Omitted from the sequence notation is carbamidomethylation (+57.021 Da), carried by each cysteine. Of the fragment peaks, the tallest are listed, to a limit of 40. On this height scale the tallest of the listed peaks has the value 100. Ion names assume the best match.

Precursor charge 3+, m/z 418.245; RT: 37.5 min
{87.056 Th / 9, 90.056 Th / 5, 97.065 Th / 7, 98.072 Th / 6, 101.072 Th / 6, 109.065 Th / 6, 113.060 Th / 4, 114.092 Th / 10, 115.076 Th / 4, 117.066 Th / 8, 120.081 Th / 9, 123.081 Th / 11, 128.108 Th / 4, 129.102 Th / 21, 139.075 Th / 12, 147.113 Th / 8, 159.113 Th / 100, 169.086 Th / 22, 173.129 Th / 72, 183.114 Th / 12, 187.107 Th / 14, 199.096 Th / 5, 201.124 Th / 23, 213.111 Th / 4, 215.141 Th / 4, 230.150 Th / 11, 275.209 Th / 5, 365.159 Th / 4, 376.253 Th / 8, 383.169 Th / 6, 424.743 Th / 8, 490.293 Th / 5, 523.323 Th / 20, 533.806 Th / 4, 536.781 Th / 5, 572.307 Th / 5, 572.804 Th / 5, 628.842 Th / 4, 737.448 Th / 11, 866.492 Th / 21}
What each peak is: {"147.113": "y(1)", "275.209": "y(2)", "376.253": "y(3)", "523.323": "y(4)", "737.448": "y(6)", "866.492": "y(7)", "490.293": "y(8)++", "533.806": "y(9)++", "187.107": "b(2)", "129.102": "y(1)-H2O", "424.743": "y(7)-H2O++", "159.113": "a(2)", "173.129": "SL-CO internal", "183.114": "SL-H2O internal", "201.124": "SL internal", "230.150": "TK internal", "120.081": "immonium F"}
Peptide: SVSLETIFTKK
P(correct): 0.99
Modifications: none | Monoisotopic mass: 1251.7075 Da | Species: Anaerostipes caccae | Precursor neutral mass: 1251.713 Da

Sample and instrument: The study's record names Anaerostipes caccae and Pseudoramibacter alactolyticus. The sample: material: cells; time: mid-exponential phase. Protease for the digest: trypsin. Instrument: Q Exactive (fragmentation by HCD).